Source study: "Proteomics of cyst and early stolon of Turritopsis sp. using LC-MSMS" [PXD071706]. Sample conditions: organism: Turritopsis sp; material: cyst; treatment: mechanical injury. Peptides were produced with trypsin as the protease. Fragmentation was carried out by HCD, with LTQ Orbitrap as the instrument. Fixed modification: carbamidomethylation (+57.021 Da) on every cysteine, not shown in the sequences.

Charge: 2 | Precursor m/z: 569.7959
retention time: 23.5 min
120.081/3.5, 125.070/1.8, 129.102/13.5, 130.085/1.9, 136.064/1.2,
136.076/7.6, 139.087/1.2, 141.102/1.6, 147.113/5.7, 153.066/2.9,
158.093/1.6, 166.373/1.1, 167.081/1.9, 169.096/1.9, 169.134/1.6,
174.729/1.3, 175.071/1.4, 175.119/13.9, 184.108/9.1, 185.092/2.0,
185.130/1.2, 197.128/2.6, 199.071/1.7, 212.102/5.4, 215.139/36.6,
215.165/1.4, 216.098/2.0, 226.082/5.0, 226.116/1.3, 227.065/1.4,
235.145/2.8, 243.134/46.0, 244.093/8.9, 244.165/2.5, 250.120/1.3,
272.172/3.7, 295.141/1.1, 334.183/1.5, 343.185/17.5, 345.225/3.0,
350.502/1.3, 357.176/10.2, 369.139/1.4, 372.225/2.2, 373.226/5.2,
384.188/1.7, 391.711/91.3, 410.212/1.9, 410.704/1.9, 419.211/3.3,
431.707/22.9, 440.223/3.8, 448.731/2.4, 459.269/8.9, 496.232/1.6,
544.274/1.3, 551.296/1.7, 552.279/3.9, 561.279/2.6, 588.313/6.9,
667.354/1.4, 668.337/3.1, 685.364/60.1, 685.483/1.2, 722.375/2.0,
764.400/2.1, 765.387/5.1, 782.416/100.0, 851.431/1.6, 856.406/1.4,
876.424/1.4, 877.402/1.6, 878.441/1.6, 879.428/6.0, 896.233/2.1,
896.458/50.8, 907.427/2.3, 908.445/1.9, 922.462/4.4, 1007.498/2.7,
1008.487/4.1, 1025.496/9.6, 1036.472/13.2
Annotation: 175.119 -> y1+ +R, 345.225 -> y3+ +GI, 459.269 -> y4+ +N, 588.313 -> y5+ +E, 685.364 -> y6+ +P, 343.185 -> y6++, 782.416 -> y7+ +P, 391.711 -> y7++, 896.458 -> y8+ +N, 448.731 -> y8++, 1025.496 -> y9+ +E, 243.134 -> b2+ +IE, 357.176 -> b3+ +N, 158.093 -> y1-NH3+, 667.354 -> y6-H2O+, 668.337 -> y6-NH3+, 334.183 -> y6-H2O++, 764.400 -> y7-H2O+, 765.387 -> y7-NH3+, 878.441 -> y8-H2O+, 879.428 -> y8-NH3+, 440.223 -> y8-NH3++, 1007.498 -> y9-H2O+, 215.139 -> a2+, 561.279 -> parent-NH3++, 184.108 -> int(NP-CO), 212.102 -> int(NP), 216.098 -> int(EN-CO), 226.082 -> int(EN-H2O), 244.093 -> int(EN)
Suggested sequence: IENPPENGIR, 99%
Elemental formula: C48H79N15O17
Share of listed intensity explained: 76%
Backbone bonds with an ion: 8 of 9
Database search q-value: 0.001